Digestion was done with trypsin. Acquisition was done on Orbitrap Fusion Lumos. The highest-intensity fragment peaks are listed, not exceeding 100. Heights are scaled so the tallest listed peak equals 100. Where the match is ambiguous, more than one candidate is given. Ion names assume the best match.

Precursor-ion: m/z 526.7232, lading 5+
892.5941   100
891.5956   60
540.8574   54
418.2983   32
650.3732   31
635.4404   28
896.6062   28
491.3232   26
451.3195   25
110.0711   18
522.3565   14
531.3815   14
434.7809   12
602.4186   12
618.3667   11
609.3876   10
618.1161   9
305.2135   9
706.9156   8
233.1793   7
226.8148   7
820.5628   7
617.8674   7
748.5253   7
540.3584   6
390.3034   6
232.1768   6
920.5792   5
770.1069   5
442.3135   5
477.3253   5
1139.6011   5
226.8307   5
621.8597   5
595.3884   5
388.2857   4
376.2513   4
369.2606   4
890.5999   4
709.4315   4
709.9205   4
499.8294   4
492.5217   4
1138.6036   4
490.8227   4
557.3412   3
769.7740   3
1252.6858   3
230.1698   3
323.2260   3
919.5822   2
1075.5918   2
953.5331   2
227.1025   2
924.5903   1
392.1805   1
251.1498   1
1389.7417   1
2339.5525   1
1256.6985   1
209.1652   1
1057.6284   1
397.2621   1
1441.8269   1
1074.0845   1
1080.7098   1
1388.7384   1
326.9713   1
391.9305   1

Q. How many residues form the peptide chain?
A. Number of residues: 12.

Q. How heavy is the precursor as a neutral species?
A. Take the m/z, subtract 1.00728, multiply what remains by 5, and you get 2628.580 Da.

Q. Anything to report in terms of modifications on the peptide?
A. Yes. On the peptide: a TMTpro tag on the N-terminus, a TMTpro tag on K1, a TMTpro tag on K11 and a TMTpro tag on K12.

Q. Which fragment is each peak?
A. b4^2 = 540.8574, y6^2 = 650.3732, b3^2 = 491.3232, y1 = 451.3195, imm. H = 110.0711, b2^2 = 434.7809, b5^2 = 609.3876, tag ion = 305.2135, y7^2 = 706.9156, y2^2 = 442.3135, y5^2 = 621.8597, b1^2 = 369.2606, y3^2 = 499.8294, y3-H2O^2 = 490.8227, y4^2 = 557.3412, b4 = 1080.7098

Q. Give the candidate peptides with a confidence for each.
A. {"[+304.2071]-K[+304.2071]MLVHLGEDDK[+304.2071]K[+304.2071]": "99%"}

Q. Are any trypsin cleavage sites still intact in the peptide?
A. n = 2; after K1 and K11.